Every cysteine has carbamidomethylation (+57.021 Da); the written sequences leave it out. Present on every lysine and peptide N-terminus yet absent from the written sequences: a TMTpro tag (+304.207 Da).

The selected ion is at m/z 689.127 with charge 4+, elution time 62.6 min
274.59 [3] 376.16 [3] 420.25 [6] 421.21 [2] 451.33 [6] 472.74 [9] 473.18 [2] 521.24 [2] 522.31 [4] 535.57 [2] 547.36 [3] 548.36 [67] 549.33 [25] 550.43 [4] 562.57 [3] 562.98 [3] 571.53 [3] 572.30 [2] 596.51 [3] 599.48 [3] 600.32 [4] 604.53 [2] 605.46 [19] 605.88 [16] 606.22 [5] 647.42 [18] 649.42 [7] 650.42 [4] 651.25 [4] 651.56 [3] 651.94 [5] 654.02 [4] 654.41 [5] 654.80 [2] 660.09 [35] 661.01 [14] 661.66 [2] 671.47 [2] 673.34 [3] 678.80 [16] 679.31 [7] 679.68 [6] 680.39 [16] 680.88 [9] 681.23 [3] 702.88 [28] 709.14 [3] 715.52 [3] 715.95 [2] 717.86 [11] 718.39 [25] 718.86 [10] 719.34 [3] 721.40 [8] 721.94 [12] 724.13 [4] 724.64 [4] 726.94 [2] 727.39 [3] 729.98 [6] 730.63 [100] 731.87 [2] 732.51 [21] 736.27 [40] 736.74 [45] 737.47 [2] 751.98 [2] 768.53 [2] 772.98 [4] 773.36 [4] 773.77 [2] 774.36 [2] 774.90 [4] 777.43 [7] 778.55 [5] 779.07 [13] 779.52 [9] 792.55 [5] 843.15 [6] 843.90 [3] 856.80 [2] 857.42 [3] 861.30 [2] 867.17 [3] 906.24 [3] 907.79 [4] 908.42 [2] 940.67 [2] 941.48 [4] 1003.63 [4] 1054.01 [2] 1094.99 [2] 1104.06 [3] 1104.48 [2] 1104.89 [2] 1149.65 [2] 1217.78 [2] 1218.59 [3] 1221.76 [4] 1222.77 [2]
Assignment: DRRPDVIYDLHEYGATPK (confidence 99%)
Molecular formula: C111[13C]14H195N29[15N]4O36
Monoisotopic mass: 2752.4794 Da
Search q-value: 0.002
Species: Streptomyces formicae
Observed mass: 2752.479 Da
Order not fixed by the main ion series: P4-D5, V6-E12
Marked peaks: 420.25 is b1+; 421.21 is b1+ 13C; 451.33 is y1+; 472.74 is b5++; 548.36 is y2+; 549.33 is y2+ 13C; 605.46 is b12+++; 649.42 is y3+; 678.80 is b14+++; 717.86 is y10++ or b9++; 732.51 is b3+; 736.27 is b16+++; 777.43 is y5+; 779.07 is y17+++; 940.67 is y6+

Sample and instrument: The material is from Streptomyces formicae. Conditions of this sample: material: whole-cell biomass; medium: SFM agar; time: 5 days growth. The peptides result from digestion with trypsin. The peptide ions were fragmented by CID; the mass spectrometer was Orbitrap Eclipse. Expect fragment mass errors of up to 0.5 m/z.